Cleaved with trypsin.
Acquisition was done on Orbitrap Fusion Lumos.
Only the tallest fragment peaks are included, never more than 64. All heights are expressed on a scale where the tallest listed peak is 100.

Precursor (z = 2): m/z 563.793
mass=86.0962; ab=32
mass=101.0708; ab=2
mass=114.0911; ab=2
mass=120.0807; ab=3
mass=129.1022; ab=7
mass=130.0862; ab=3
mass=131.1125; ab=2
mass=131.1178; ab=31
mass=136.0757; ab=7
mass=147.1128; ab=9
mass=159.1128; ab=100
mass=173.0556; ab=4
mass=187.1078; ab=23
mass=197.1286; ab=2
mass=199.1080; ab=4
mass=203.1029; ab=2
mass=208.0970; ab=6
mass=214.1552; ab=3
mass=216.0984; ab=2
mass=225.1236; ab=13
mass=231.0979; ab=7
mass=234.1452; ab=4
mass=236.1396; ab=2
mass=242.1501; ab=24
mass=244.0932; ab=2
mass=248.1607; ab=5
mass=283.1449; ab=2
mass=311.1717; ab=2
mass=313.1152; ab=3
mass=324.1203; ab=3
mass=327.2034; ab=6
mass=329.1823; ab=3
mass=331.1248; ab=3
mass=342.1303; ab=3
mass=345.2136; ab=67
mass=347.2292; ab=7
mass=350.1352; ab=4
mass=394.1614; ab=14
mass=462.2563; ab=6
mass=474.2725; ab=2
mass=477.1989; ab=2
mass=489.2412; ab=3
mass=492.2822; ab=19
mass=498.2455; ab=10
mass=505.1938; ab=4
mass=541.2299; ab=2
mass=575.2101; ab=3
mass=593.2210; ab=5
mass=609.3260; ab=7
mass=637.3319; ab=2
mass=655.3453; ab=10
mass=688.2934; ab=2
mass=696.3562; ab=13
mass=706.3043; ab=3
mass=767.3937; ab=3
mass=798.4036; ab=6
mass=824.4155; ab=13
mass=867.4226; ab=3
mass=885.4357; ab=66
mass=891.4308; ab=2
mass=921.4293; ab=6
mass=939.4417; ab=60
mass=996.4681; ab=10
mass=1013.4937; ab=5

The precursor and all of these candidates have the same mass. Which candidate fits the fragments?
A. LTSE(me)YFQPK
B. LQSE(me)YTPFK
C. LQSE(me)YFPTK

C

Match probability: 90%
Fragment matches:
147.1128 y1 +K
248.1607 y2 +T
345.2136 y3 +P
492.2822 y4 +F
655.3453 y5 +Y
798.4036 y6 +E(me)
885.4357 y7 +S
1013.4937 y8 +Q
242.1501 b2 +LQ
329.1823 b3 +S
129.1022 y1-18
130.0862 y1-17
327.2034 y3-18
474.2725 y4-18
637.3319 y5-18
867.4226 y7-18
996.4681 y8-17
498.2455 y8-18(2+)
225.1236 b2-17
311.1717 b3-18
214.1552 a2
199.1080 int(PT)
203.1029 int(SE(me)-28)
216.0984 int(QS)
231.0979 int(SE(me))
394.1614 int(SE(me)Y)
541.2299 int(SE(me)YF)
86.0962 imm(L/I)
101.0708 imm(Q)
120.0807 imm(F)
136.0757 imm(Y)